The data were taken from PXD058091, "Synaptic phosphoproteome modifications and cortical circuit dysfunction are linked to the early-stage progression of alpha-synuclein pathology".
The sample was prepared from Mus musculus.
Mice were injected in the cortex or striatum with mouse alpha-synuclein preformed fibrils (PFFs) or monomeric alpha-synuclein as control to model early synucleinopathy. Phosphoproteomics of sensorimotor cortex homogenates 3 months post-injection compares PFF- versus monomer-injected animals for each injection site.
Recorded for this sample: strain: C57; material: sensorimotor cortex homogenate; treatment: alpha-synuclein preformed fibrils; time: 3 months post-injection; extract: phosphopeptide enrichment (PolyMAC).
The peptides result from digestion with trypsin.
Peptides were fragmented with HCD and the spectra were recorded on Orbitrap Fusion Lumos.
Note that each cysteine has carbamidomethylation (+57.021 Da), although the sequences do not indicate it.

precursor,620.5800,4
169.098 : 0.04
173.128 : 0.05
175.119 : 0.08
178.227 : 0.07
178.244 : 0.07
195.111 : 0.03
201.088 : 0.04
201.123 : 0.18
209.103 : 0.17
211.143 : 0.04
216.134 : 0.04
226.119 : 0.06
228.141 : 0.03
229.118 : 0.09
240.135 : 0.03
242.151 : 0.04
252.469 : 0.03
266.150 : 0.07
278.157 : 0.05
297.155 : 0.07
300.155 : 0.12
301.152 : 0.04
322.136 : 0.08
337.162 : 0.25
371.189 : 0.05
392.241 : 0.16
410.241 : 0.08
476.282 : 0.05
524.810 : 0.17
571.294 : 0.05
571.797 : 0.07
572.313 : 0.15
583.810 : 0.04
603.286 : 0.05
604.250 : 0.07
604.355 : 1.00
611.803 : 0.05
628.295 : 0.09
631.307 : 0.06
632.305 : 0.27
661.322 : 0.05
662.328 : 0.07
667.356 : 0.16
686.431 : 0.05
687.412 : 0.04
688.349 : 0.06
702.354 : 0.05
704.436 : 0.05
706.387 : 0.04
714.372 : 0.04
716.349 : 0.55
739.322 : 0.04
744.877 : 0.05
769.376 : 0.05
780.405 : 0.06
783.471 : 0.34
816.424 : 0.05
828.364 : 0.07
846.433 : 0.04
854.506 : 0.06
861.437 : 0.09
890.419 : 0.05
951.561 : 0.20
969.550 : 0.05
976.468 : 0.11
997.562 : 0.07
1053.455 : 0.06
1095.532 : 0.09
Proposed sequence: AHQPQS[Phospho]PARPIPAPPAPAQLVQK
Estimated probability: 0.90
Precursor mass error: +0.5 ppm | Share of listed intensity explained: 39% | Bond coverage: 8 of 22 | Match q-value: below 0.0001 | From protein: Necdin (Ndn, P25233) | Location: 83-105 | Protein's organism: Mus musculus | Neutral mass: 2478.291 Da
Fragment annotation:
- y7, 783.471
- y7++, 392.241
- y8, 854.506
- y9, 951.561
- y9++, 476.282
- y10++, 524.810
- b2, 209.103
- b3, 337.162
- b9, 1053.455
- b11++, 632.305
- b13++, 716.349
- b13-H3PO4++, 667.356
- internal APA, 240.135
- internal PAP, 266.150
- internal PAQ, 297.155
- internal PAQL, 410.241